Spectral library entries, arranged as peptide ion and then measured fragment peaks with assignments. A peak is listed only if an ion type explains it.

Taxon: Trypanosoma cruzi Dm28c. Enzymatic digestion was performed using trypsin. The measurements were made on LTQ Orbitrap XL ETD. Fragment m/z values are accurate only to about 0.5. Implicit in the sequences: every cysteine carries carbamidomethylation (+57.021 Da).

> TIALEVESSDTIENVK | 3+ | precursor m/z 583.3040
187.08, int 141 "a2"
215.11, int 152 "b2"
360.26, int 81 "y3"
487.95, int 92 "y9-18(2+)"
489.30, int 368 "y4"
490.33, int 93 "y4 iso1"
510.26, int 72 "b5-18"
528.38, int 141 "b5"
552.44, int 138 "y10-18(2+)"
602.41, int 211 "y5"
609.32, int 111 "b6-18"
621.47, int 133 "b12-18(2+)"
627.41, int 111 "b6"
666.53, int 146 "y12-18(2+)"
703.42, int 190 "y6"
704.34, int 64 "y6 iso1"
756.46, int 96 "b7"
758.49, int 999 "y14-18(2+)"
767.57, int 490 "y14(2+)"
801.59, int 131 "b15(2+)"
818.33, int 123 "y7"
974.54, int 63 "y9-18"
Probability: 99%

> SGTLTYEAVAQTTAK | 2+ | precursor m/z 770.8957
420.34, int 200 "y4"
460.26, int 161 "b5"
530.23, int 145 "y5-18"
548.33, int 382 "y5"
605.38, int 129 "b6-18"
619.44, int 999 "y6"
718.41, int 426 "y7"
719.49, int 201 "y7 iso1"
734.36, int 352 "b7-18"
735.38, int 163 "b7-18 iso1"
789.57, int 581 "y8"
790.57, int 110 "y8 iso1"
823.50, int 125 "b8"
904.55, int 204 "b9-18"
918.47, int 549 "y9"
919.60, int 138 "y9 iso1"
922.33, int 149 "b9"
993.49, int 153 "b10"
1081.63, int 383 "y10"
1082.69, int 143 "y10 iso1"
1182.61, int 208 "y11"
Probability: 99%

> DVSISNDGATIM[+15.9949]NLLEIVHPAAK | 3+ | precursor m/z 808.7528
386.24, int 56 "y4"
670.83, int 73 "y19(3+)"
735.58, int 64 "y7"
737.80, int 170 "y21(3+)"
783.47, int 73 "y14(2+)"
847.37, int 133 "y16(2+) or y8-17"
905.34, int 150 "y17(2+)"
962.13, int 350 "y18(2+)"
1005.73, int 999 "y19(2+)"
1062.23, int 97 "y20(2+)"
1105.82, int 388 "y21(2+)"
Probability: 99%